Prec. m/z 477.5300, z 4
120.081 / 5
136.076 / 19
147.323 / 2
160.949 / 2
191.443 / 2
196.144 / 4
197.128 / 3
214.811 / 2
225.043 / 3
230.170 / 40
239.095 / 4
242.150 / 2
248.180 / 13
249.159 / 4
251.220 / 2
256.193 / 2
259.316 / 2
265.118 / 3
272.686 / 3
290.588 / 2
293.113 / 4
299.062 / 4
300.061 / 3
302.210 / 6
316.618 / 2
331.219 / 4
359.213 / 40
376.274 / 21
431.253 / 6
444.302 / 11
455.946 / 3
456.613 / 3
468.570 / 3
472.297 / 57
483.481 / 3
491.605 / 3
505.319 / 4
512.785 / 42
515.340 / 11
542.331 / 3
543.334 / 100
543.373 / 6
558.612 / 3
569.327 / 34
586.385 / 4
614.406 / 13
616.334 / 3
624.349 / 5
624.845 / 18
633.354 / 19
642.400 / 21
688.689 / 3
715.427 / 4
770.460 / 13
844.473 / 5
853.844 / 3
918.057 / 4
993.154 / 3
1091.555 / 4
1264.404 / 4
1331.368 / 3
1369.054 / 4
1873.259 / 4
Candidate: (+229.16)-ELAVQIYEEARK(+229.16) [99%]
PTMs: a TMT 6/10/11-plex tag on the N-terminus and a TMT 6/10/11-plex tag on K12
Formula: C80[13C]8H145N19[15N]2O25
Precursor error: -1.1 ppm
Intensity explained: 79%
Bonds covered: 9 of 11
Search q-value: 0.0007
Fragment assignments:
136.08	immonium Y
230.17	cleaved tag
242.15	internal QI
265.12	internal YE-CO
293.11	internal YE
302.21	y3²⁺
331.22	a1
359.21	b1
376.27	y1
431.25	y5²⁺
444.30	a2
472.30	b2
512.79	y6²⁺
515.34	a3
543.33	b3
569.33	y7²⁺
586.39	y3-NH3
614.41	a4
624.35	y8-H2O²⁺
624.85	y8-NH3²⁺
633.35	y8²⁺
642.40	b4
715.43	y4-NH3
770.46	b5
844.47	y5-NH3

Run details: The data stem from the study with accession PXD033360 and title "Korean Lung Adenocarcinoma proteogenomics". The sample was sourced from Homo sapiens. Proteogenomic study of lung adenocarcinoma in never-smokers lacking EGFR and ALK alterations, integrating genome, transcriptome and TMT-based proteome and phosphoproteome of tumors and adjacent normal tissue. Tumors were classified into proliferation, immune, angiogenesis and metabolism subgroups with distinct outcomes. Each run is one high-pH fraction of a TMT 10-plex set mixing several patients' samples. Experimental condition: material: lung tissue; clinical group: never-smoker lung adenocarcinoma without EGFR or ALK alteration; extract: tryptic peptides, high-pH reversed-phase fraction, global proteome; fraction: 12. The protease used was trypsin. Measured on Q Exactive (HCD).